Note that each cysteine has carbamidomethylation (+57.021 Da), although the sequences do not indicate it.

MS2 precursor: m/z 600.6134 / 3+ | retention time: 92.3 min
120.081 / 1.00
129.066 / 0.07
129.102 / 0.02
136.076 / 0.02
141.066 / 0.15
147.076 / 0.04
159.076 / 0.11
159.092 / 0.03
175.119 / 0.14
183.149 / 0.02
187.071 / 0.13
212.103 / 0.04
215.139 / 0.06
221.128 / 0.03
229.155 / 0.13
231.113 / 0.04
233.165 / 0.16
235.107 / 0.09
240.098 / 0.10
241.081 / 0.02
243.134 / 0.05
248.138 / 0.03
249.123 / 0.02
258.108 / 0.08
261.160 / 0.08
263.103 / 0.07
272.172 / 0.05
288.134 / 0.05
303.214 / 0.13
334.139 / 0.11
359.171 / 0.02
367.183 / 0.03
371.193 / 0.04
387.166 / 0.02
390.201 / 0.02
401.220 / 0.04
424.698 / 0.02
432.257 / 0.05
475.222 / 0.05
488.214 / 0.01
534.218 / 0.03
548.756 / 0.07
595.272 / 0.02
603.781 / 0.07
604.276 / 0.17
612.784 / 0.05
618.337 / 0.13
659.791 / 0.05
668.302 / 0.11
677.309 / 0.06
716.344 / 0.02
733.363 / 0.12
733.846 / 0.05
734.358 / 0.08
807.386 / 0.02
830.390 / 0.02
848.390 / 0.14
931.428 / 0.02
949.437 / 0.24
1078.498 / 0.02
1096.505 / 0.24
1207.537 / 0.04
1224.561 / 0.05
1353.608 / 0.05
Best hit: ADFLEQFTDDWEKR
Conf.: 0.99
Mods: none
Molecular formula: C81H114N20O27
Theoretical neutral mass: 1798.8162 Da
Intensity explained: 82%
Cleavages seen: 12 of 13
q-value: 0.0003
Neutral mass: 1798.818 Da
Residues whose order the peaks leave open: A1-D2
Annotated peaks: y1+ at 175.119; y2+ at 303.214; y3+ at 432.257; y4+ at 618.337; y5+ at 733.363; y5++ at 367.183; y6+ at 848.390; y6++ at 424.698; y7+ at 949.437; y7++ at 475.222; y8+ at 1096.505; y8++ at 548.756; y9+ at 1224.561; y9++ at 612.784; y10+ at 1353.608; y10++ at 677.309; y11++ at 733.846; y12++ at 807.386; b2+ at 187.071; b3+ at 334.139; y7-H2O+ at 931.428; y8-H2O+ at 1078.498; y9-NH3+ at 1207.537; y9-H2O++ at 603.781; y9-NH3++ at 604.276; y10-H2O++ at 668.302; a2+ at 159.076; internal-LE-CO at 215.139; internal-FT-CO at 221.128; internal-FT-H2O at 231.113; internal-FL-CO at 233.165; internal-DF-CO at 235.107; internal-EQ-H2O at 240.098; internal-LE at 243.134; internal-FT at 249.123; internal-EQ at 258.108; internal-FL at 261.160; internal-DF at 263.103; internal-LEQ at 371.193; internal-FLE at 390.201; immonium F at 120.081; immonium W at 159.092

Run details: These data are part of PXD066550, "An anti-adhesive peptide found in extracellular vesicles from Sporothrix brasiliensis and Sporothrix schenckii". The sample material stems from Sporothrix sp. The sample was digested using trypsin. Peptides were fragmented with HCD and the spectra were recorded on Orbitrap Exploris 480.